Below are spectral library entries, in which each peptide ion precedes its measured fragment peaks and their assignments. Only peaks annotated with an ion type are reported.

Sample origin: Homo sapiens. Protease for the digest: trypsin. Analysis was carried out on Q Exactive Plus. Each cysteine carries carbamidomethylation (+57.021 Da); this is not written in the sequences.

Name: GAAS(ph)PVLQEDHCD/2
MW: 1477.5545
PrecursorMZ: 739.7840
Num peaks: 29
133.04 58 immonium C(cam)
242.15 52 internal-LQ
253.09 103 internal-DH
269.12 299 b4-H3PO4+
294.07 349 y2+
298.10 65 internal-HC
364.12 78 internal-S(ph)PV
366.18 147 b5-H3PO4+
382.13 54 internal-EDH
413.12 71 y3-H2O+
431.13 407 y3+
465.24 306 b6-H3PO4+
544.26 53 b11-H3PO4++
546.16 269 y4+
556.74 91 y9++
578.33 220 b7-H3PO4+
591.25 186 y10-H3PO4++
626.76 413 y11-H3PO4++
657.19 127 y5-H2O+
675.20 314 y5+
682.34 73 internal-PVLQED
690.79 203 prec-H3PO4++
706.38 83 b8-H3PO4+
786.23 402 y6-NH3+
803.26 297 y6+
898.33 106 y7-H2O+
916.34 999 y7+
1015.42 284 y8+
1112.46 315 y9+
Posterior probability: 0.99

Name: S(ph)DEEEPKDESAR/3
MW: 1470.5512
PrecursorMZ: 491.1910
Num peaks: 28
175.12 130 y1+
185.06 152 b2-H3PO4+
217.08 28 internal-ES
226.15 149 internal-PK
231.10 45 internal-EE-CO
241.08 111 internal-EE-H2O
245.08 44 internal-DE
246.16 14 y2+
259.09 59 internal-EE
314.10 281 b3-H3PO4+
333.19 173 y3+
341.18 33 internal-PKD
344.67 34 y6-NH3++
353.18 116 y6++
401.71 999 y7++
443.14 50 b4-H3PO4+
444.22 47 y4-H2O+
457.22 467 y8-H2O++
458.53 68 prec-H3PO4+++
462.23 247 y4+
521.74 236 y9-H2O++
530.75 79 y9++
577.26 619 y5+
586.26 350 y10-H2O++
595.27 129 y10++
652.78 53 y11++
705.36 138 y6+
802.41 355 y7+
Posterior probability: 0.99